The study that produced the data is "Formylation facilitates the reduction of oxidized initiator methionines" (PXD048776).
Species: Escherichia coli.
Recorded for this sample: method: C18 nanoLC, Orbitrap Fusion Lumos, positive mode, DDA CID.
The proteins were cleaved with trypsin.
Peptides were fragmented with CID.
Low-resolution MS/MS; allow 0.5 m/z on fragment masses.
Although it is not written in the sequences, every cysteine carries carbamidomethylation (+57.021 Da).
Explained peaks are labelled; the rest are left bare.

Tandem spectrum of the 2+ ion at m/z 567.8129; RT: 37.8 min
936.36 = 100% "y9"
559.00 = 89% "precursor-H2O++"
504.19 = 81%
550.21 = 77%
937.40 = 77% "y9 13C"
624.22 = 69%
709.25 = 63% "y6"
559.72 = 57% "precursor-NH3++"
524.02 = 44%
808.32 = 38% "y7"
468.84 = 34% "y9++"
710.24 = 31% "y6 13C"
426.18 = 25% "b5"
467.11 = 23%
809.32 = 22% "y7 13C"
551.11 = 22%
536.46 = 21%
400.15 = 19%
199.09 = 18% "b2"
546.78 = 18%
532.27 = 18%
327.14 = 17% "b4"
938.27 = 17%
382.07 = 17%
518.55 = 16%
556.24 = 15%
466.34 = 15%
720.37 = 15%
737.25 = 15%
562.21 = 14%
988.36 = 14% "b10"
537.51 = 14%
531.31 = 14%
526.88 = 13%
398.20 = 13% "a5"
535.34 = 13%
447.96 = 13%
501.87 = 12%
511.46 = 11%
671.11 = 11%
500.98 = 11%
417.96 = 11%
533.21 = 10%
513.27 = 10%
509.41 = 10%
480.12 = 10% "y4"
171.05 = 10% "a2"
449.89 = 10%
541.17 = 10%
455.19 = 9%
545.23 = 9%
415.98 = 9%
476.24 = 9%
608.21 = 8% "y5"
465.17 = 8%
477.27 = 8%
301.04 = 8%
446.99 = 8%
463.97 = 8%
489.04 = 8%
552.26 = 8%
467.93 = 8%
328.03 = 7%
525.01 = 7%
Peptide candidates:
1. VVGAVTQM[Dioxidation]GLK (fairly high)
Calculated mass: 1133.6114 Da
Precursor mass error: -0.2 ppm
Matched intensity: 44%
Cleavages seen: 6 of 10
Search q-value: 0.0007
Protein match: tRNA uridine 5-carboxymethylaminomethyl modification enzyme MnmG (mnmG, Q8XAY0)
Protein positions: 135-145
Precursor neutral mass: 1133.611 Da
Residues whose order the peaks leave open: G3-A4, M8-L10